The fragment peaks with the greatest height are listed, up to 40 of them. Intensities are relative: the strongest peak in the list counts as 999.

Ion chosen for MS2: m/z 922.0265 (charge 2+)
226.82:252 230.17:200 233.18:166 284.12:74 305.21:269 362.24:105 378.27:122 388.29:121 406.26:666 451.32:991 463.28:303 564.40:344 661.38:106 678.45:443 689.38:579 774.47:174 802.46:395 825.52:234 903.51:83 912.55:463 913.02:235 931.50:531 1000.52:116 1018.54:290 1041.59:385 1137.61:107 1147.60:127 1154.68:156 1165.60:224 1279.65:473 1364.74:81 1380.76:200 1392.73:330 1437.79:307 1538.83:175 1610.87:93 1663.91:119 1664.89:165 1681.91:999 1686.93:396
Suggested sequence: [TMTpro]-TGPEIESFNIK[TMTpro], 0.99
PTMs: a TMTpro tag on the N-terminus and a TMTpro tag on K11; Formula: C71[13C]14H137N15[15N]4O25; Calculated monoisotopic mass: 1842.0384 Da; Precursor mass error: +0.0 ppm; Share of listed intensity explained: 76%; Observed mass: 1842.038 Da; Residues whose order the peaks leave open: P3-E4
Fragment assignments:
284.12,int GPE
305.21,cleaved tag
378.27,a1
406.26,b1
451.32,y1
463.28,b2
564.40,y2
661.38,a4
678.45,y3
689.38,b4
774.47,a5
802.46,b5
825.52,y4
903.51,a6
912.55,y5
913.02,prec-H2O 2+
931.50,b6
1000.52,b7-H2O
1018.54,b7
1041.59,y6
1137.61,a8
1147.60,b8-H2O
1154.68,y7
1165.60,b8
1279.65,b9
1364.74,a10
1380.76,y9
1392.73,b10
1437.79,y10

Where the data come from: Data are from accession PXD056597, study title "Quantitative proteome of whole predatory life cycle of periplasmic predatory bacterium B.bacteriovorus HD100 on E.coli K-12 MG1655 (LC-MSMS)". The sample material stems from Bdellovibrio bacteriovorus HD100. Recorded for this sample: strain: HD100 and K-12 MG1655; material: cell pellet; genotype: wild type; medium: Ca/HEPES buffer. Protease: trypsin. The mass spectrometer was Orbitrap Fusion Lumos.